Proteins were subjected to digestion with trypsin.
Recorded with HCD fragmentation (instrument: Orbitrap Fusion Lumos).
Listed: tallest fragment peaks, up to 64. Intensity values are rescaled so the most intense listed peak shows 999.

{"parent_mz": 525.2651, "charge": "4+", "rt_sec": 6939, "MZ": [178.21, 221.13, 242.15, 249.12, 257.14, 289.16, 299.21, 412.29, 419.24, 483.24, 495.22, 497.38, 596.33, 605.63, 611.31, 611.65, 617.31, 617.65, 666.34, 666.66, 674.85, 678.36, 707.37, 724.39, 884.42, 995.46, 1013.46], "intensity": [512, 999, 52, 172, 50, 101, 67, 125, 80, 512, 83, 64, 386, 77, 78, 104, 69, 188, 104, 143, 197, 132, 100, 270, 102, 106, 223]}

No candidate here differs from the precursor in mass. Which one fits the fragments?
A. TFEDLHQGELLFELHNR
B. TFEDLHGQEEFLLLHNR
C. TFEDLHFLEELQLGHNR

The answer is C.

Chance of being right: 99%
Identified fragments: 289.16 -> y(2), 483.24 -> y(4), 596.33 -> y(5), 724.39 -> y(6), 419.24 -> y(7)++, 678.36 -> y(11)++, 617.31 -> y(15)+++, 666.34 -> y(16)+++, 249.12 -> b(2), 707.37 -> y(6)-NH3, 221.13 -> a(2), 242.15 -> int LQ, 495.22 -> int EDLH